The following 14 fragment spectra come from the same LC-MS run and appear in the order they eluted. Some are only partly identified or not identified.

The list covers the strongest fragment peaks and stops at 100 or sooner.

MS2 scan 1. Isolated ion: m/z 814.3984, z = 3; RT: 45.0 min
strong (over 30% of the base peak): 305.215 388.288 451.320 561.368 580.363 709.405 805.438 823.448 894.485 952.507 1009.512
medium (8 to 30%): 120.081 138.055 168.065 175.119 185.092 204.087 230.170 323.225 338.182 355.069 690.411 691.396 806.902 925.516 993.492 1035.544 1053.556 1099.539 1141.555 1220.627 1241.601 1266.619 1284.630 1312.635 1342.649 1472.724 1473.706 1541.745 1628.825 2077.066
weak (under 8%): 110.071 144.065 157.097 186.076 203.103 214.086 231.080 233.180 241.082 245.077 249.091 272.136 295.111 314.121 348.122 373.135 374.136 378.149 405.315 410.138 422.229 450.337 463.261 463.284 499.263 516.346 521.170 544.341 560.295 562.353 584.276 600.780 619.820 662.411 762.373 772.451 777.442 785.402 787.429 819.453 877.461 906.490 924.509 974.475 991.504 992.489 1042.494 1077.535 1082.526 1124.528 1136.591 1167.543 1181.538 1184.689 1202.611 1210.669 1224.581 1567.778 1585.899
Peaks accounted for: {"y1": 451.32, "y2": 580.36, "y3": 709.41, "y4": 823.45, "y5": 894.49, "y6": 1009.51, "y8": 1241.60, "y9": 1342.65, "b2": 561.37, "b3": 690.41, "b4": 805.44, "b5": 952.51, "b6": 1099.54, "y2-H2O": 562.35, "y3-H2O": 691.40, "y5-NH3": 877.46, "y6-H2O": 991.50, "y6-NH3": 992.49, "y8-NH3": 1224.58, "b2-NH3": 544.34, "b4-H2O": 787.43, "b6-CH4SO": 1035.54, "b7-CH4SO": 1136.59, "a1": 405.32, "a3": 662.41, "a4": 777.44, "a5": 924.51, "int TT-H2O": 185.09, "int TT": 203.10, "int M(ox)T-H2O": 231.08, "int ED": 245.08, "int M(ox)T": 249.09, "int FM(ox)": 295.11, "int TMD": 348.12, "int QED": 373.14, "int DFM(ox)": 410.14, "imm F": 120.08, "cleaved tag": 305.22}
Candidates, best first:
1. K(tmtpro)QEDFM(ox)TTMDANEEK(tmtpro), 95%
2. (tmtpro)-KQEDFM(ox)TTMDANEEK(tmtpro), 5%
Matched intensity: 58%
Precursor neutral mass: 2440.173 Da

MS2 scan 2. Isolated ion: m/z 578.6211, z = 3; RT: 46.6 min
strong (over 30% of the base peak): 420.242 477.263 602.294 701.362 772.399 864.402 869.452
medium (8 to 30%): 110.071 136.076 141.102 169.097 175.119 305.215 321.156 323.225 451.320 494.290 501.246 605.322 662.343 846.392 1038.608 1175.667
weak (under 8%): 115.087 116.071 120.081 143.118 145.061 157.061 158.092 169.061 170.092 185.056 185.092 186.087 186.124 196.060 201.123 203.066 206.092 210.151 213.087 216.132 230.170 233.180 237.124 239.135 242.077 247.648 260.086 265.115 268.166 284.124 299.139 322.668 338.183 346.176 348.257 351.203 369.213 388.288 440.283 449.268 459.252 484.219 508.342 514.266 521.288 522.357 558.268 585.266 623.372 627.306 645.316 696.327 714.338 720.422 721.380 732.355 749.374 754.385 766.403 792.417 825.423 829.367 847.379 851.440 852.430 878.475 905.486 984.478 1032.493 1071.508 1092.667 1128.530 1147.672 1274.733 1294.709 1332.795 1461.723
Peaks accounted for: {"y1": 175.12, "y2": 338.18, "y3": 501.25, "y4": 602.29, "y5": 701.36, "y6": 772.40, "y7": 869.45, "y8": 984.48, "y9": 1071.51, "y10": 1128.53, "b1": 420.24, "b2": 477.26, "b3": 605.32, "b4": 662.34, "b5": 749.37, "b6": 864.40, "b8": 1032.49, "y1-NH3": 158.09, "y2-NH3": 321.16, "y3-NH3": 484.22, "y4-NH3": 585.27, "y6-H2O": 754.39, "y7-H2O": 851.44, "y7-NH3": 852.43, "b2-H2O": 459.25, "b4-NH3": 645.32, "b5-NH3": 732.36, "b6-H2O": 846.39, "b6-NH3": 847.38, "a2": 449.27, "a5": 721.38, "int PA-CO": 141.10, "int GS": 145.06, "int PA": 169.10, "int SD-H2O": 185.06, "int DP-CO": 185.09, "int GQ": 186.09, "int VT": 201.12, "int SD": 203.07, "int DP": 213.09, "int GSD-H2O": 242.08, "int GSD": 260.09, "int PAV": 268.17, "int DPA": 284.12, "int PAVT": 369.21, "imm Y": 136.08, "cleaved tag": 305.22}
Candidates, best first:
1. (tmtpro)-N(deam)GQGSDPAVTYYR as its M+1 isotope, 90%
Matched intensity: 72%
Precursor neutral mass: 1732.841 Da (M+1 peak)

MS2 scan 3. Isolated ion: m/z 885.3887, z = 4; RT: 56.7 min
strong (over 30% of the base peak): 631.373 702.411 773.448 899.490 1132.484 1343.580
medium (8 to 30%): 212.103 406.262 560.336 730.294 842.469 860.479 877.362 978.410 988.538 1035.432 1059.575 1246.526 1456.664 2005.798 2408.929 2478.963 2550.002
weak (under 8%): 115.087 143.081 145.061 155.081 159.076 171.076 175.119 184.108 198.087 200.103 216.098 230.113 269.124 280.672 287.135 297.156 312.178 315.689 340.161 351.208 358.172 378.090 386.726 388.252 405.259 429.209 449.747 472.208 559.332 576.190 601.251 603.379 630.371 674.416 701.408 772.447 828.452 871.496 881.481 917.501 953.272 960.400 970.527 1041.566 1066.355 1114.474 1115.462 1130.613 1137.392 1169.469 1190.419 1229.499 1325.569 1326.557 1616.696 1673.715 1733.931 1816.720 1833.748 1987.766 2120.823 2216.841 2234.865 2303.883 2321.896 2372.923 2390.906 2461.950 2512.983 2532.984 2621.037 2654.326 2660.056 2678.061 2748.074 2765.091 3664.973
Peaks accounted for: {"y1": 175.12, "y2": 312.18, "y3": 472.21, "y4": 601.25, "y5": 730.29, "y6": 877.36, "y7": 978.41, "y8": 1035.43, "y9": 1132.48, "y10": 1246.53, "y11": 1343.58, "y12": 1456.66, "y13": 1616.70, "y14": 1673.72, "y15": 1833.75, "y17": 2005.80, "y18": 2120.82, "y19": 2234.87, "y20": 2321.90, "y21": 2408.93, "b1": 406.26, "b3": 560.34, "b4": 631.37, "b5": 702.41, "b6": 773.45, "b7": 860.48, "b8": 917.50, "b9": 988.54, "b10": 1059.58, "b11": 1130.61, "y7-H2O": 960.40, "y9-H2O": 1114.47, "y9-NH3": 1115.46, "y10-NH3": 1229.50, "y11-H2O": 1325.57, "y11-NH3": 1326.56, "y15-NH3": 1816.72, "y19-H2O": 2216.84, "y20-H2O": 2303.88, "y21-H2O": 2390.91, "y22-H2O": 2461.95, "y23-H2O": 2532.98, "y26-H2O": 2748.07, "b7-H2O": 842.47, "b8-H2O": 899.49, "b9-H2O": 970.53, "b10-H2O": 1041.57, "a4": 603.38, "a5": 674.42, "int AA-CO": 115.09, "int AA": 143.08, "int SG": 145.06, "int PG": 155.08, "int AS": 159.08, "int PN-CO": 184.11, "int ASG-H2O": 198.09, "int GAA": 200.10, "int PN": 212.10, "int ASG": 216.10, "int AAS": 230.11, "int NPG": 269.12, "int AASG": 287.14, "int PGAA": 297.16, "int C(cam)GC(cam)": 378.09}
Candidates, best first:
1. (tmtpro)-TPGAAASGAAASSNDGN(deam)C(cam)GC(cam)LPNPGTFEEC(cam)HR, 95%
Matched intensity: 89%
Precursor neutral mass: 3537.526 Da

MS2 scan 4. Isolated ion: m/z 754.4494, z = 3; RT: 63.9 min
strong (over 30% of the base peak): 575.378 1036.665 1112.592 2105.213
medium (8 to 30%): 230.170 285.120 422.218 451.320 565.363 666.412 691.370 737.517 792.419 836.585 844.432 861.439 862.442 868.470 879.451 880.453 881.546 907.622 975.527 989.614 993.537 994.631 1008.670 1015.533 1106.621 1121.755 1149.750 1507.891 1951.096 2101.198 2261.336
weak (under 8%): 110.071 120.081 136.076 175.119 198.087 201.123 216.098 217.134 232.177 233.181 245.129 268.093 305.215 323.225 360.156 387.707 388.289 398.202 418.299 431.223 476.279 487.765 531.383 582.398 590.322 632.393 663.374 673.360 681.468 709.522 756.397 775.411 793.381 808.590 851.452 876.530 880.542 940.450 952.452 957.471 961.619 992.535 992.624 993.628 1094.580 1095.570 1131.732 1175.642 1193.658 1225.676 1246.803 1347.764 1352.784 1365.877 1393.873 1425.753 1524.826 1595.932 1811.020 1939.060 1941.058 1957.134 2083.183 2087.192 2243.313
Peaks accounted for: {"y1": 451.32, "y2": 565.36, "y3": 666.41, "y5": 868.47, "y6": 1015.53, "y7": 1112.59, "y8": 1225.68, "y10": 1425.75, "y11": 1524.83, "b1": 737.52, "b2": 836.59, "b3": 907.62, "b4": 1036.67, "b5": 1149.75, "b5++": 575.38, "b6": 1246.80, "b7": 1393.87, "b9": 1595.93, "b11": 1811.02, "y5-NH3": 851.45, "y7-H2O": 1094.58, "y7-NH3": 1095.57, "b5-H2O": 1131.73, "a1": 709.52, "a2": 808.59, "a4": 1008.67, "a5": 1121.76, "a7": 1365.88, "p": 2261.34, "int PFN(deam)": 360.16, "imm F": 120.08, "cleaved tag": 305.22}
Candidates, best first:
1. (tmtpro)-K(tmtpro)VAEIPFN(deam)STNK(tmtpro), 85%
2. something else, 15%
Matched intensity: 47%
Precursor neutral mass: 2260.326 Da

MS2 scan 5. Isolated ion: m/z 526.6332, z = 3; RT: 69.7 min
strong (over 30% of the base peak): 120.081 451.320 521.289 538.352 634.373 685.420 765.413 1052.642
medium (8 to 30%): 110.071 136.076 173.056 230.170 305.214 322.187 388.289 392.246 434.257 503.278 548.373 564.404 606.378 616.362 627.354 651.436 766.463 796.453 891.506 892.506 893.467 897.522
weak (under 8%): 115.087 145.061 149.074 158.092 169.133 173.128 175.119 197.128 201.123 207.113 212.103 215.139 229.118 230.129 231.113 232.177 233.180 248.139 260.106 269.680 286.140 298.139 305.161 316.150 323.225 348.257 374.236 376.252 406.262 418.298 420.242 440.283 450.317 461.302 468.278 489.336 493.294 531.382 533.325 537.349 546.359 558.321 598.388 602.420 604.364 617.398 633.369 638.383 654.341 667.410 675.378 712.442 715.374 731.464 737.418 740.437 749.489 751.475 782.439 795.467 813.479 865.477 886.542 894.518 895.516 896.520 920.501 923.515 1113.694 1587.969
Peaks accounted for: {"y1": 451.32, "y2": 538.35, "y2++": 269.68, "y3": 685.42, "y4": 813.48, "b1": 434.26, "b2": 521.29, "b3": 634.37, "b4": 765.41, "b5": 893.47, "y3-H2O": 667.41, "y4-H2O": 795.47, "y4-NH3": 796.45, "b2-H2O": 503.28, "b3-H2O": 616.36, "a1": 406.26, "a2": 493.29, "a3": 606.38, "a4": 737.42, "a5": 865.48, "int SL-CO": 173.13, "int SL": 201.12, "int MQ": 260.11, "imm F": 120.08, "cleaved tag": 305.21}
Candidates, best first:
1. (tmtpro)-ESLMQFSK(tmtpro), 99%
Matched intensity: 57%
Precursor neutral mass: 1576.878 Da

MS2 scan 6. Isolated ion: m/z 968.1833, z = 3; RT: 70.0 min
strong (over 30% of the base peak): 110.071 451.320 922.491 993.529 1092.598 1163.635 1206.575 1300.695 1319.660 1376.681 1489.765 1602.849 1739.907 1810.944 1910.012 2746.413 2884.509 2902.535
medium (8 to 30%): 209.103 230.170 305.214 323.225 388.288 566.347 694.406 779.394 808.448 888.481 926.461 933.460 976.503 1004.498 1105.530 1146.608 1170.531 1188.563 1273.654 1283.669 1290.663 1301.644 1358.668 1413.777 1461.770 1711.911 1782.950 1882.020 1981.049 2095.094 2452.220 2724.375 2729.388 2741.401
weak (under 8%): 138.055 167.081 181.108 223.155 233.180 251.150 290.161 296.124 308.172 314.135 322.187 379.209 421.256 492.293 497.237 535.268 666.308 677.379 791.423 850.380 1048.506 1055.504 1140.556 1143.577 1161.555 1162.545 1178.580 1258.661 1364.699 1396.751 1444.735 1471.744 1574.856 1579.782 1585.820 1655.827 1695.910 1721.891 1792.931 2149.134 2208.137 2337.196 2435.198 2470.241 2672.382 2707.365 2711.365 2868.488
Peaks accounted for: {"y1": 451.32, "y2": 566.35, "y3": 694.41, "y4": 808.45, "y5": 922.49, "y6": 993.53, "y7": 1092.60, "y8": 1163.64, "y9": 1300.70, "y10": 1413.78, "b6": 888.48, "b7": 1048.51, "b8": 1105.53, "b9": 1206.58, "b10": 1319.66, "b11": 1376.68, "b12": 1489.77, "b13": 1602.85, "b14": 1739.91, "b15": 1810.94, "b16": 1910.01, "b17": 1981.05, "b18": 2095.09, "b20": 2337.20, "b21": 2452.22, "y3-NH3": 677.38, "y4-NH3": 791.42, "y6-NH3": 976.50, "y8-NH3": 1146.61, "y9-NH3": 1283.67, "y10-NH3": 1396.75, "b9-H2O": 1188.56, "b10-H2O": 1301.64, "b11-H2O": 1358.67, "b12-H2O": 1471.74, "b13-NH3": 1585.82, "b14-H2O": 1721.89, "b15-H2O": 1792.93, "b21-NH3": 2435.20, "a9": 1178.58, "a12": 1461.77, "a13": 1574.86, "a14": 1711.91, "a15": 1782.95, "a16": 1882.02, "p": 2902.54, "int HA-CO": 181.11, "int HA": 209.10, "int IH-CO": 223.16, "int IH": 251.15, "int HAV": 308.17, "int IHA": 322.19, "int HAVA": 379.21, "int GLIH": 421.26, "imm H": 110.07, "cleaved tag": 305.21}
Candidates, best first:
1. (tmtpro)-QTIGN(-nh3)SC(cam)GTIGLIHAVANNQDK(tmtpro), 45%
2. (tmtpro)-Q(-nh3)TIGNSC(cam)GTIGLIHAVANNQDK(tmtpro), 20%
3. something else, 35%
Precursor neutral mass: 2901.528 Da

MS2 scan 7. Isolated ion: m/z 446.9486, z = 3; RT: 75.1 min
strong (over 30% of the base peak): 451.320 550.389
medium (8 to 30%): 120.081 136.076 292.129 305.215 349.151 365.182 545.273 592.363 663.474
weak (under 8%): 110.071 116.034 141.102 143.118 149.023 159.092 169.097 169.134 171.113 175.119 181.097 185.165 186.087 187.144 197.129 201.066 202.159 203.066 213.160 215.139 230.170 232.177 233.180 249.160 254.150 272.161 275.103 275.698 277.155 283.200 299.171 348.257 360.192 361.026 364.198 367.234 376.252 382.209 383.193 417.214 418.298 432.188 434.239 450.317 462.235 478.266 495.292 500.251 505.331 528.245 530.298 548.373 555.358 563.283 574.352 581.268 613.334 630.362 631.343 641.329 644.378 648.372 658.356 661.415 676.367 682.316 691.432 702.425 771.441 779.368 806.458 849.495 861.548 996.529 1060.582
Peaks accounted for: {"y1": 451.32, "y2": 550.39, "y2++": 275.70, "y3": 663.47, "b2": 292.13, "b3": 349.15, "b4": 462.24, "b5": 563.28, "b6": 676.37, "b2-NH3": 275.10, "b5-H2O": 545.27, "b6-H2O": 658.36, "b7-H2O": 771.44, "a4": 434.24, "a6": 648.37, "int GL-CO": 143.12, "int GL": 171.11, "int LV-CO": 185.17, "int QG": 186.09, "int LT-CO": 187.14, "int LT-H2O": 197.13, "int LV": 213.16, "int LT": 215.14, "int GLT-H2O": 254.15, "int GLT": 272.16, "int QGL": 299.17, "imm Y": 136.08, "cleaved tag": 305.22}
Candidates, best first:
1. YQGLTILVK(tmtpro), 99%
Matched intensity: 60%
Precursor neutral mass: 1337.824 Da

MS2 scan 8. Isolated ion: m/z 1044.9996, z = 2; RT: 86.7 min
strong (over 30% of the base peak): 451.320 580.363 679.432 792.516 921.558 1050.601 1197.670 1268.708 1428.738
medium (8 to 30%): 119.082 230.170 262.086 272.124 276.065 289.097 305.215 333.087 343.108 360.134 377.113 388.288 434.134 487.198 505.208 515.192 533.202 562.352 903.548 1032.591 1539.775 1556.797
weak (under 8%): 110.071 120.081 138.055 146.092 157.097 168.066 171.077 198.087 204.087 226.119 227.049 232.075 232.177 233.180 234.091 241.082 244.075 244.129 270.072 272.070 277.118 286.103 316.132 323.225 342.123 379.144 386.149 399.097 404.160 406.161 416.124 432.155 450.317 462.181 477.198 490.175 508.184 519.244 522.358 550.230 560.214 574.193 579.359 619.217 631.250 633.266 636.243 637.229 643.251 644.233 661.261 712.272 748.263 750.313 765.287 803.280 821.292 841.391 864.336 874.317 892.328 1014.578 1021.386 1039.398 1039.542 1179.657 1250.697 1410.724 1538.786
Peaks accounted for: {"y1": 451.32, "y2": 580.36, "y3": 679.43, "y4": 792.52, "y5": 921.56, "y6": 1050.60, "y7": 1197.67, "y8": 1268.71, "y9": 1428.74, "y10": 1556.80, "b2": 262.09, "b3": 377.11, "b4": 434.13, "b5": 533.20, "b6": 661.26, "b7": 821.29, "b8": 892.33, "b9": 1039.40, "y2-H2O": 562.35, "y5-H2O": 903.55, "y6-H2O": 1032.59, "y7-H2O": 1179.66, "y8-H2O": 1250.70, "y9-H2O": 1410.72, "y10-H2O": 1538.79, "y10-NH3": 1539.78, "b2-H2O": 244.08, "b4-H2O": 416.12, "b5-H2O": 515.19, "b6-H2O": 643.25, "b6-NH3": 644.23, "b7-H2O": 803.28, "b8-H2O": 874.32, "b9-H2O": 1021.39, "a2": 234.09, "a5": 505.21, "a6": 633.27, "a8": 864.34, "int GV": 157.10, "int C(cam)A": 232.08, "int DGV": 272.12, "int C(cam)D": 276.07, "int FE": 277.12, "int QC(cam)": 289.10, "int C(cam)DG": 333.09, "int QC(cam)A": 360.13, "int C(cam)AF": 379.14, "int FEE": 406.16, "int C(cam)DGV": 432.16, "int AFEE": 477.20, "int C(cam)AFE": 508.18, "int FEEL": 519.24, "imm F": 120.08, "cleaved tag": 305.22}
Candidates, best first:
1. TC(cam)DGVQC(cam)AFEELVEK(tmtpro), 99%
Matched intensity: 82%
Precursor neutral mass: 2087.985 Da

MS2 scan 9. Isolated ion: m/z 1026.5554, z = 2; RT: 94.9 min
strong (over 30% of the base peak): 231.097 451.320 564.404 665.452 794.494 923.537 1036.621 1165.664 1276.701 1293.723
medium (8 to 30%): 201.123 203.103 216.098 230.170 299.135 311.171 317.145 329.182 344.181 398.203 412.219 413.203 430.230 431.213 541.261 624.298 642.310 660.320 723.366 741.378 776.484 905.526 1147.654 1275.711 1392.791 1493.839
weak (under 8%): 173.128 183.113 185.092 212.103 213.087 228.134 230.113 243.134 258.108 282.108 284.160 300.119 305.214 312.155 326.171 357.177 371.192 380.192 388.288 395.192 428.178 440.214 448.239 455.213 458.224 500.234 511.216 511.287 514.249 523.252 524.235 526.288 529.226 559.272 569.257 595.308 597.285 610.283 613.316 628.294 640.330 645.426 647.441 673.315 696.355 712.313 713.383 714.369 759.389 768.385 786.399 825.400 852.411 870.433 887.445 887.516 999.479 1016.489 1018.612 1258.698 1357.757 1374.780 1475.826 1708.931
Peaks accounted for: {"y1": 451.32, "y2": 564.40, "y3": 665.45, "y4": 794.49, "y5": 923.54, "y6": 1036.62, "y7": 1165.66, "y8": 1293.72, "y9": 1392.79, "y10": 1493.84, "y12": 1708.93, "b2": 231.10, "b3": 344.18, "b4": 431.21, "b5": 559.27, "b6": 660.32, "b7": 759.39, "b8": 887.45, "b9": 1016.49, "y3-H2O": 647.44, "y4-H2O": 776.48, "y5-H2O": 905.53, "y6-H2O": 1018.61, "y7-H2O": 1147.65, "y8-H2O": 1275.71, "y8-NH3": 1276.70, "y9-H2O": 1374.78, "y10-H2O": 1475.83, "b2-H2O": 213.09, "b3-H2O": 326.17, "b4-H2O": 413.20, "b5-H2O": 541.26, "b6-H2O": 642.31, "b7-H2O": 741.38, "a2": 203.10, "int LS-CO": 173.13, "int LS-H2O": 183.11, "int LS": 201.12, "int QT-H2O": 212.10, "int SQ": 216.10, "int VQ": 228.13, "int QT": 230.11, "int EL": 243.13, "int QE": 258.11, "int SQT-H2O": 299.14, "int LSQ-H2O": 311.17, "int SQT": 317.15, "int LSQ": 329.18, "int VQE": 357.18, "int QEL": 371.19, "int LSQT": 430.23, "int ELSQ": 458.22, "int QELE": 500.23, "cleaved tag": 305.21}
Candidates, best first:
1. TELSQTVQELEETLK(tmtpro), 99%
Matched intensity: 84%
Precursor neutral mass: 2051.096 Da

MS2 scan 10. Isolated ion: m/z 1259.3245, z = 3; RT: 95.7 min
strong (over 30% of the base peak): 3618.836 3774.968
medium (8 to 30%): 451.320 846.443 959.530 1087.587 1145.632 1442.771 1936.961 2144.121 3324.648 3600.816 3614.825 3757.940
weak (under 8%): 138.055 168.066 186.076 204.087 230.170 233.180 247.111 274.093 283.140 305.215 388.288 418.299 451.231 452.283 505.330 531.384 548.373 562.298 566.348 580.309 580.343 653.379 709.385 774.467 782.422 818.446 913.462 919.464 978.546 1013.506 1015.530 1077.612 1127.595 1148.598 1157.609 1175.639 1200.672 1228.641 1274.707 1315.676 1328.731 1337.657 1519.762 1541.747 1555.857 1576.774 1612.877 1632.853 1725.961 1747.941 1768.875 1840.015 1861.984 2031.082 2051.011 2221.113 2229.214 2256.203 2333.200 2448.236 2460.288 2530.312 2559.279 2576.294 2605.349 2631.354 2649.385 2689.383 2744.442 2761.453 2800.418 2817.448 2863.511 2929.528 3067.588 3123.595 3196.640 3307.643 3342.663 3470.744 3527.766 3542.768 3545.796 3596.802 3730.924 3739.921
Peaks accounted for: none made
Candidates, best first: unassigned
Precursor neutral mass: 3774.952 Da

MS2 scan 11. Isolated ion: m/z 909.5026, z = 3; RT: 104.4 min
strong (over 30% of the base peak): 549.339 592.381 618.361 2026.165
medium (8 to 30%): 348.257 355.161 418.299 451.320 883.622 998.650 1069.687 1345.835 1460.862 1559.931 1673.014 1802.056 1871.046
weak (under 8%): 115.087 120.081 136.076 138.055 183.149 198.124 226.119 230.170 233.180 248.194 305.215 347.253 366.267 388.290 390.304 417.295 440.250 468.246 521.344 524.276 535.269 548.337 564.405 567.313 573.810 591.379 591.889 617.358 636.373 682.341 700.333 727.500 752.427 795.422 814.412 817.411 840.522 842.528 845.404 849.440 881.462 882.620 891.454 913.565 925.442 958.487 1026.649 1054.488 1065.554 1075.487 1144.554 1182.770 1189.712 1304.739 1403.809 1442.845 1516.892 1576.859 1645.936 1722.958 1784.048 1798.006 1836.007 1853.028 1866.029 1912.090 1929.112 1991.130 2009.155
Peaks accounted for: {"y1": 451.32, "y2": 883.62, "y3": 998.65, "y4": 1069.69, "y5": 1182.77, "y5++": 591.89, "y6": 1345.84, "y7": 1460.86, "y8": 1559.93, "y9": 1673.01, "y10": 1802.06, "b1": 418.30, "b2": 549.34, "b3": 700.33, "b5": 925.44, "b6": 1054.49, "y7-H2O": 1442.85, "y10-H2O": 1784.05, "y11-H2O": 1912.09, "y12-H2O": 2009.16, "a1": 390.30, "a2": 521.34, "int PQE": 355.16, "int PQEI": 468.25, "int PQEIV": 567.31, "int PQEIVD": 682.34, "imm Y": 136.08, "cleaved tag": 305.22}
Candidates, best first:
1. (tmtpro)-LMC(triox)PQEIVDYIADK(tmtpro)K(tmtpro), 90%
Matched intensity: 43%
Precursor neutral mass: 2725.486 Da

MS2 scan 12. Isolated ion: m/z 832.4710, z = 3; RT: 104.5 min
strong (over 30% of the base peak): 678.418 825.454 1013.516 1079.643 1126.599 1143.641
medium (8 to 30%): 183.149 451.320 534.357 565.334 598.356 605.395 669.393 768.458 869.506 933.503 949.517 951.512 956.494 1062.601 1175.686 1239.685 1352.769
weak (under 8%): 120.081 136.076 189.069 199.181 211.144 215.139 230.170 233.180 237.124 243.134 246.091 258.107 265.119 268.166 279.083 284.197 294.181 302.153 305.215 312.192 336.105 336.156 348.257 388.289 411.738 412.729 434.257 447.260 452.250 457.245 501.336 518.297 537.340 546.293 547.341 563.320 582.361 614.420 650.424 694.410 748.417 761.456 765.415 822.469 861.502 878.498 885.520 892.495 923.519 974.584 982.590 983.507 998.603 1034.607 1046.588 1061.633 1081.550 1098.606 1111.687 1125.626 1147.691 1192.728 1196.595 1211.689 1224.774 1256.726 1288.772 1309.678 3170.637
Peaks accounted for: {"y1": 451.32, "y2": 598.36, "y3": 669.39, "y5": 933.50, "y6": 1046.59, "y7": 1143.64, "y8": 1256.73, "b3": 694.41, "b4": 825.45, "b5": 956.49, "b6": 1013.52, "b7": 1126.60, "b8": 1239.69, "b9": 1352.77, "y2-CH4SO": 534.36, "y3-CH4SO": 605.40, "y4-CH4SO": 768.46, "y5-CH4SO": 869.51, "y6-CH4SO": 982.59, "y7-CH4SO": 1079.64, "y7-H2O": 1125.63, "y8-CH4SO": 1192.73, "y11-H2O++": 761.46, "y13-H2O++": 892.50, "b2-H2O": 563.32, "a7": 1098.61, "a8": 1211.69, "int LP-CO": 183.15, "int MG": 189.07, "int LP": 211.14, "int LT": 215.14, "int TY-CO": 237.12, "int TY": 265.12, "int GLL": 284.20, "int PLT-H2O": 294.18, "int MGL": 302.15, "int PLT": 312.19, "int TYA": 336.16, "int PLTYA": 546.29, "imm Y": 136.08, "cleaved tag": 305.22}
Candidates, best first:
1. (tmtpro)-M(diox)LLMMGLLLPLTYAM(ox)K(tmtpro), 90%
Matched intensity: 71%
Precursor neutral mass: 2494.391 Da

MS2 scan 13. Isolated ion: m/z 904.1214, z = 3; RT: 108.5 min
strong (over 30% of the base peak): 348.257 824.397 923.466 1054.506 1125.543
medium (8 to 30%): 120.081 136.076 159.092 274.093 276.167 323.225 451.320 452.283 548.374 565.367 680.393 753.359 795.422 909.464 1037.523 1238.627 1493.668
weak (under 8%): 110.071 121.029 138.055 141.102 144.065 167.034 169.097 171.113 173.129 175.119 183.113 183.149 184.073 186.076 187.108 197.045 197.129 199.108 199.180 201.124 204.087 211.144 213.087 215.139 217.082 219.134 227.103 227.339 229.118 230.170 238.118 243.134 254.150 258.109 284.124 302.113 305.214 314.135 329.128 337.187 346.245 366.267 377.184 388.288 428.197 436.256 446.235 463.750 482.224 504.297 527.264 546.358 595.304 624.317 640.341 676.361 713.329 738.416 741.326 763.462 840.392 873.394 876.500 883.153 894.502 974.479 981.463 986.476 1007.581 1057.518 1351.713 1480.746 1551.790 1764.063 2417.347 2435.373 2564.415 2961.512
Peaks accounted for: {"y2": 219.13, "b1": 436.26, "b3": 624.32, "b4": 753.36, "b5": 824.40, "b6": 923.47, "b7": 1054.51, "b8": 1125.54, "b9": 1238.63, "b10": 1351.71, "b11": 1480.75, "b12": 1551.79, "y2-H2O": 201.12, "int TPD": 314.14, "int PAC(cam)": 329.13, "int PAC(cam)V": 428.20, "int PDTPA": 482.22, "int PAC(cam)VV": 527.26, "cleaved tag": 305.21}
Candidates, best first:
1. (tmtpro)-MGMEAVMALLEATPDTPAC(cam)VVSL, 99%
Matched intensity: 42%
Precursor neutral mass: 2709.342 Da

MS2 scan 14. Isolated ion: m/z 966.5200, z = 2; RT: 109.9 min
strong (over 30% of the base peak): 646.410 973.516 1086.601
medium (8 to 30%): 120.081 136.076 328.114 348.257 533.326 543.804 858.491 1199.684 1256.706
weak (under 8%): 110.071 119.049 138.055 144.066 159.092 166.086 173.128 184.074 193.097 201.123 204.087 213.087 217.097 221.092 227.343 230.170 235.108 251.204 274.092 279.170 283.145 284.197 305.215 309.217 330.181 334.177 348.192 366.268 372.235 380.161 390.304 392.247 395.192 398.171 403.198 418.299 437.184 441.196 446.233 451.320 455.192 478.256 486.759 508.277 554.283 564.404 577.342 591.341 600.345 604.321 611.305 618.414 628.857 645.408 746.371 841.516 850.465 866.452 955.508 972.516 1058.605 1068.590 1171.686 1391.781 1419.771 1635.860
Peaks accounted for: {"y1": 166.09, "y2": 279.17, "b1": 418.30, "b2": 533.33, "b3": 646.41, "b5": 858.49, "b6": 973.52, "b7": 1086.60, "b8": 1199.68, "b9": 1256.71, "b10": 1419.77, "y3-H2O": 348.19, "b6-H2O": 955.51, "b7-H2O": 1068.59, "b12-H2O": 1635.86, "a1": 390.30, "a3": 618.41, "a7": 1058.61, "a8": 1171.69, "a10": 1391.78, "int SL-CO": 173.13, "int GY-CO": 193.10, "int SL": 201.12, "int PD": 213.09, "int FS-H2O": 217.10, "int GY": 221.09, "int FS": 235.11, "int LIG": 284.20, "int PDD": 328.11, "int IGY": 334.18, "int YFS-H2O": 380.16, "int YFS": 398.17, "int DLPD": 441.20, "int GYFS": 455.19, "int PDDLI": 554.28, "int PDDLIG": 611.31, "imm F": 120.08, "imm Y": 136.08, "cleaved tag": 305.22}
Candidates, best first:
1. (tmtpro)-LDLPDDLIGYFSLF, 99%
Matched intensity: 80%
Precursor neutral mass: 1931.025 Da

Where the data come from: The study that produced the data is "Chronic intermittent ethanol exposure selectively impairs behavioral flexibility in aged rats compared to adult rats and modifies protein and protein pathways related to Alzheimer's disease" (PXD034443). The biological material was derived from Rattus norvegicus. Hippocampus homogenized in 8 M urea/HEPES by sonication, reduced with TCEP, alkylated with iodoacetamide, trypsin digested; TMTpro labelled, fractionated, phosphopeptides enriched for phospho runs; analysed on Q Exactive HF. Sample details: material: hippocampus; time: young adult (8 weeks old at start); tmt mix: ethanol gavage and water gavage rats; fraction: 10. The protease used was trypsin. The spectra were recorded on Q Exactive HF.